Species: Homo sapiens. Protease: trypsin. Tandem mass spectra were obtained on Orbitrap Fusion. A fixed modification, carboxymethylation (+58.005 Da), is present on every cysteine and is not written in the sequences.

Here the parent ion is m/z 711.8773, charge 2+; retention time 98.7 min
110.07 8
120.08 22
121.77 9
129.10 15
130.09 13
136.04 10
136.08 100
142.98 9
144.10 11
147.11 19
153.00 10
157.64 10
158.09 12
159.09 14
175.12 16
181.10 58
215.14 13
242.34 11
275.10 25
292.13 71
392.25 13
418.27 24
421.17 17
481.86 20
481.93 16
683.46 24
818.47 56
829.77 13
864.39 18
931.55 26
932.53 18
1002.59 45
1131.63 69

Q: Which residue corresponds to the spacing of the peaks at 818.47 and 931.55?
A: For a gap of 113.08, the match is leucine or isoleucine (L/I), with residue mass 113.08.

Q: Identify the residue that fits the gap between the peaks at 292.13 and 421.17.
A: The gap amounts to 129.04; the matching residue is glutamate (E) at residue mass 129.04.

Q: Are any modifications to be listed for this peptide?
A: No modification to report.

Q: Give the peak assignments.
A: 147.11: y1 +K; 418.27: y4 +TAV; 818.47: y8; 931.55: y9 +L; 1002.59: y10 +A; 1131.63: y11 +E; 292.13: b2 +YQ; 421.17: b3 +E; 129.10: y1-H2O; 130.09: y1-NH3; 275.10: b2-NH3; 136.08: imm(Y)

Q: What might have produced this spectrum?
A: YQEALSELATAVK
Confidence: confident, 99%

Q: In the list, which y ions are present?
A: y1, y4, y8, y9, y10 and y11.